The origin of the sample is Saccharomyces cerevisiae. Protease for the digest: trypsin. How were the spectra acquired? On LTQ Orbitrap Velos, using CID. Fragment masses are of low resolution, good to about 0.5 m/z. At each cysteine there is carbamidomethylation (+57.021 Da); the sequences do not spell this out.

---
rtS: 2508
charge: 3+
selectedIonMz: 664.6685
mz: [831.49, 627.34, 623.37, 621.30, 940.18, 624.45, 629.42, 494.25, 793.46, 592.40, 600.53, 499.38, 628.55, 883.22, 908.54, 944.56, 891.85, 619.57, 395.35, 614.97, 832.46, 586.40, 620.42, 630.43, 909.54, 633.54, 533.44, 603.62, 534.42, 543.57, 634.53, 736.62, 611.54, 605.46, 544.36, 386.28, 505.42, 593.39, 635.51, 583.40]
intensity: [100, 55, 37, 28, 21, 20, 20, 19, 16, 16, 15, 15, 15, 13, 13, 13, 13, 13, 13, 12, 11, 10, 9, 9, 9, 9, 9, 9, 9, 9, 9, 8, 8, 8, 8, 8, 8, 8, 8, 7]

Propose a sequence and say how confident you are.
IPEDKTATVEDGIEVGYR - 99%

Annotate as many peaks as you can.
  395.35 y(3)
  494.25 y(4)
  583.40 b(5)
  600.53 b(11)++
  619.57 y(11)++
  623.37 y(5)
  624.45 y(5) 13C
  627.34 y(17)+++
  736.62 y(6)
  793.46 y(7)
  891.85 y(16)++
  908.54 y(8)
  940.18 y(17)++